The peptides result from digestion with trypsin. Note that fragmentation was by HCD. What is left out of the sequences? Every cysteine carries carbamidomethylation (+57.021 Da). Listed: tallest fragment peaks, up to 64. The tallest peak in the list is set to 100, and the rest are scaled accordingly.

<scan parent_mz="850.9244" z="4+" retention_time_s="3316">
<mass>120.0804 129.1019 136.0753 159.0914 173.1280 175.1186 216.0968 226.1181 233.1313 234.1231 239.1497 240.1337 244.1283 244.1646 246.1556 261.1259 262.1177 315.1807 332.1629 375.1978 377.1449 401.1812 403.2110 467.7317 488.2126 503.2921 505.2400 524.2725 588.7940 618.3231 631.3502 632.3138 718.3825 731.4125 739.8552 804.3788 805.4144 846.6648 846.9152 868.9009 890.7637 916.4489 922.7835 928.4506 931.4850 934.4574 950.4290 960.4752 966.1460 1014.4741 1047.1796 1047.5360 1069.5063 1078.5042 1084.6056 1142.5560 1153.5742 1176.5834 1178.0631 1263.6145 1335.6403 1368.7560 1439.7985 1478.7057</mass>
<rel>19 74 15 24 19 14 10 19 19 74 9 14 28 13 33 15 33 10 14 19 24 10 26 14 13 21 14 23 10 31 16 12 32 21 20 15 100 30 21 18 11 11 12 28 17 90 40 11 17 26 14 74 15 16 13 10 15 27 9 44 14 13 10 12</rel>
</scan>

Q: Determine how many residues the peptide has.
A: A total of 28 residues.

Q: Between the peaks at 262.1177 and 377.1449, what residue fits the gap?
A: The peaks are 115.0272 apart, matching aspartate (D) with residue mass 115.0269.

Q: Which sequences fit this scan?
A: NFDKILAEWKQKYEESQSELESSQKEAR
Confidence: near certain, 99%

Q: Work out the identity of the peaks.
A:
175.1186 y1
246.1556 y2
375.1978 y3
503.2921 y4
631.3502 y5
718.3825 y6
240.1337 y6^3
805.4144 y7
403.2110 y7^2
934.4574 y8
467.7317 y8^2
1047.5360 y9
524.2725 y9^2
1176.5834 y10
588.7940 y10^2
1263.6145 y11
632.3138 y11^2
1478.7057 y13
739.8552 y13^2
804.3788 y14^2
868.9009 y15^2
950.4290 y16^2
1014.4741 y17^2
1078.5042 y18^2
1142.5560 y19^2
1335.6403 y22^2
890.7637 y22^3
928.4506 y23^3
966.1460 y24^3
1047.1796 y26^3
262.1177 b2
377.1449 b3
505.2400 b4
618.3231 b5
731.4125 b6
931.4850 b8
916.4489 y8-18
1069.5063 y18-18^2
488.2126 b4-17
234.1231 a2
846.6648 parent-17^4
216.0968 internal SQ
244.1283 internal DK
315.1807 internal WK
120.0804 imm F
136.0753 imm Y
159.0914 imm W
846.9152 parent-17^4+i

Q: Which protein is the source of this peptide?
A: Myosin-6 (MYH6, P13533), residues 1450 to 1477; the same sequence is also encoded elsewhere (other genes: 1).

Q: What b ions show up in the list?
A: b2, b3, b4, b5, b6 and b8.

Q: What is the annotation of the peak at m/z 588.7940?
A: Peak at m/z 588.7940, assigned y10^2: the last 10 residues (ELESSQKEAR), charge 2+.

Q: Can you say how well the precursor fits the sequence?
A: A theoretical m/z of 850.9218 puts the error at +3.0 ppm.